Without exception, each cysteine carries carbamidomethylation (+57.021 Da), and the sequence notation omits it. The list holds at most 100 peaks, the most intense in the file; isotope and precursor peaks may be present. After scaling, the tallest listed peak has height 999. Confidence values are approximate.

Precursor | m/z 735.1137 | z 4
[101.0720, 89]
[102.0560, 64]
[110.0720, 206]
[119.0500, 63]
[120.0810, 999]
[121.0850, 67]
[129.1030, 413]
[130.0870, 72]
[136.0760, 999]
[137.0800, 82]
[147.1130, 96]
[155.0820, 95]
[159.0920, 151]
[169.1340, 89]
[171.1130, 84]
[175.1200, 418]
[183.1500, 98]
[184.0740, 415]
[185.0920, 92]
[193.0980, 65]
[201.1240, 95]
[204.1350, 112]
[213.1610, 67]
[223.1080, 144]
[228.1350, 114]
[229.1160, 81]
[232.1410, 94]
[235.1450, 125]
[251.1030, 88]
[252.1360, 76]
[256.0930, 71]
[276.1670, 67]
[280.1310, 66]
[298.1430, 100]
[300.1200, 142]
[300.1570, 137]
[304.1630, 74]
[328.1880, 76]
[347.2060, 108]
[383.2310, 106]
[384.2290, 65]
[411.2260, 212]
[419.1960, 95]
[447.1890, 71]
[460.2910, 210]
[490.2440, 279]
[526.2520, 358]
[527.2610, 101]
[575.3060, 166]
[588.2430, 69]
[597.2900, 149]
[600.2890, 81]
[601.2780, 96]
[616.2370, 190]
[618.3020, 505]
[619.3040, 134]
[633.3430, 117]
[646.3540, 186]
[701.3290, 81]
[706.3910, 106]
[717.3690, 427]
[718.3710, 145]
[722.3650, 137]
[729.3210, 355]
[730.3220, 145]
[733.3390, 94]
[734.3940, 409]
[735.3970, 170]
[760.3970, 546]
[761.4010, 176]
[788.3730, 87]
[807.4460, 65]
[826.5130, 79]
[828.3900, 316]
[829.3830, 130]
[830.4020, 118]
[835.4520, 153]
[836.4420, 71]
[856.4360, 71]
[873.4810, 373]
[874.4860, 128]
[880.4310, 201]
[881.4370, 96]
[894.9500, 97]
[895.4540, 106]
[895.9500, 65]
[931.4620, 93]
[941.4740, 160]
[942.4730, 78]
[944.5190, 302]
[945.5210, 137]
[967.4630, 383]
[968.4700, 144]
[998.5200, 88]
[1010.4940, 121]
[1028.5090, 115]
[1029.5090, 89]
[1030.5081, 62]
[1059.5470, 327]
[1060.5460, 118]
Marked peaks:
mz,ion
175.1200,y1
304.1630,y2
490.2440,y3
618.3020,y4
717.3690,y5
880.4310,y6
967.4630,y7
616.2370,b5
729.3210,b6
828.3900,b7
941.4740,b8
1028.5090,b9
600.2890,y4-H2O
601.2780,y4-NH3
1010.4940,b9-H2O
588.2430,a5
701.3290,a6
300.1200,int PSD
447.1890,int PSDF
527.2610,int FEHL
101.0720,imm(Q)
102.0560,imm(E)
110.0720,imm(H)
120.0810,imm(F)
136.0760,imm(Y)
159.0920,imm(W)
121.0850,imm(F) iso1
137.0800,imm(Y) iso1
619.3040,y4 iso1
718.3710,y5 iso1
730.3220,b6 iso1
881.4370,y6 iso1
942.4730,b8 iso1
968.4700,y7 iso1
1029.5090,b9 iso1
1030.5081,b9 iso2
Hits:
* SDFEHLVLSPGTKPSDFLSYVQWER, confident, 99%
Molecular formula: C135H197N33O41
Monoisotopic mass: 2936.4345 Da
Error: -3.0 ppm
Bond coverage: 12 of 24
Protein: U3 small nucleolar RNA-associated protein 6 N-terminal domain-containing protein (NCU05894, Q7S514)
Stretches of unproven order: S1-H5, P10-L18

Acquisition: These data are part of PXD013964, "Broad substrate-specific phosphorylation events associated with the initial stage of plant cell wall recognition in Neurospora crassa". This sample is of Neurospora crassa origin. The sample: strain: FGSC 2489; genotype: wild type; medium: Vogel's salts, pre-grown on 2% sucrose; treatment: cellobiose; dose: 0.5%; time: 2 minute. Protein digestion was performed with trypsin. Acquisition was done on Q Exactive.